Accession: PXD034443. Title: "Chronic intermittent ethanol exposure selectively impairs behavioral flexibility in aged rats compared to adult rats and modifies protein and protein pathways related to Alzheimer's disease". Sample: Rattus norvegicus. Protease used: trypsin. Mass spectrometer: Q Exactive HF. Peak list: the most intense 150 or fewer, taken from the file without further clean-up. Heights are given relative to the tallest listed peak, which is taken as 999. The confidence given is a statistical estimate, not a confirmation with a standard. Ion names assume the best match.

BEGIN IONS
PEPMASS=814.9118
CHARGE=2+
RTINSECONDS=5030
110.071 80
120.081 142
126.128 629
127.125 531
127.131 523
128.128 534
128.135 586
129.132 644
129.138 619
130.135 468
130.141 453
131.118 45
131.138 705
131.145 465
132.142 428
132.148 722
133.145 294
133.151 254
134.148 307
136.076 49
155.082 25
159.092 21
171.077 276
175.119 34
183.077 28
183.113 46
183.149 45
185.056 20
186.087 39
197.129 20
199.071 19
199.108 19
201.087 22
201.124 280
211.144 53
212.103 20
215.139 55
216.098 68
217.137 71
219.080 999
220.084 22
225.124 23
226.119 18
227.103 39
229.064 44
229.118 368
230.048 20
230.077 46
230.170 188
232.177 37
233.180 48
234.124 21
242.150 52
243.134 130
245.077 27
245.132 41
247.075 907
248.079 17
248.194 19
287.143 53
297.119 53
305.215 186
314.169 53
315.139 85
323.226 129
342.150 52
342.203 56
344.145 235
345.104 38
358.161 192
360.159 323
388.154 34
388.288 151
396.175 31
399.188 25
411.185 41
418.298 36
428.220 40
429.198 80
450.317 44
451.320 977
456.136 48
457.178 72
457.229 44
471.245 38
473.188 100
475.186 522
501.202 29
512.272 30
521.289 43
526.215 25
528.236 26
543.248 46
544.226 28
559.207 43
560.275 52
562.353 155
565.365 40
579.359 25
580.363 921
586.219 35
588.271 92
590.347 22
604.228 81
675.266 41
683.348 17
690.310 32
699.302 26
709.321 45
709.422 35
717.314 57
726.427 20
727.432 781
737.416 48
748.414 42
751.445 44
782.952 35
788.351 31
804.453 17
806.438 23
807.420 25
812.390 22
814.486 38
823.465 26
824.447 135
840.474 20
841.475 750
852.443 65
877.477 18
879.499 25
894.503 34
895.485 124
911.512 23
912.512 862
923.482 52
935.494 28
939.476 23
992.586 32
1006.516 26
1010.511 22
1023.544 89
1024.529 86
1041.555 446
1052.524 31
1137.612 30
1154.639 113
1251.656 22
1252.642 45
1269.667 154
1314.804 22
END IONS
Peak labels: y1 (451.320) | y2 (580.363) | y3 (727.432) | y4 (841.475) | y5 (912.512) | y6 (1041.555) | y7 (1154.639) | y8 (1269.667) | b2 (247.075) | b3 (360.159) | b4 (475.186) | b5 (588.271) | b6 (717.314) | b7 (788.351) | y2-H2O (562.353) | y3-H2O (709.422) | y4-H2O (823.465) | y4-NH3 (824.447) | y5-H2O (894.503) | y5-NH3 (895.485) | y6-H2O (1023.544) | y6-NH3 (1024.529) | y6-H2O^2 (512.272) | y7-NH3 (1137.612) | y8-H2O (1251.656) | y8-NH3 (1252.642) | b2-H2O (229.064) | b3-H2O (342.150) | b4-H2O (457.178) | b6-H2O (699.302) | a2 (219.080) | a5 (560.275) | internal EA-H2O (183.077) | internal AN (186.087) | internal EA (201.087) | internal ID-CO (201.124) | internal LE-CO (215.139) | internal MI-CO (217.137) | internal LE-H2O (225.124) | internal ID (229.118) | internal LE (243.134) | internal MI (245.132) | internal LEA (314.169) | internal IDL (342.203) | internal DLE (358.161) | internal DLEA (429.198) | internal IDLE (471.245) | imm. F (120.081) | intact tag (305.215) | reporter ion (126.128) | reporter ion (127.125) | reporter ion (127.131) | reporter ion (128.128) | reporter ion (128.135) | reporter ion (129.132) | reporter ion (129.138) | reporter ion (130.135) | reporter ion (130.141) | reporter ion (131.138) | reporter ion (131.145) | reporter ion (132.142) | reporter ion (132.148) | reporter ion (133.145) | reporter ion (133.151) | reporter ion (134.148) | a2 M+1 (220.084) | b2 M+1 (248.079)
Likeliest peptide: DMIDLEANFEK(tmtpro) [0.99]
Precursor mass error: +0.1 ppm
Share of listed intensity explained: 83%
Backbone bonds with an ion: 9 of 10
From protein: V-type proton ATPase 116 kDa subunit a 1 (Atp6v0a1, P25286)
Location: 93-103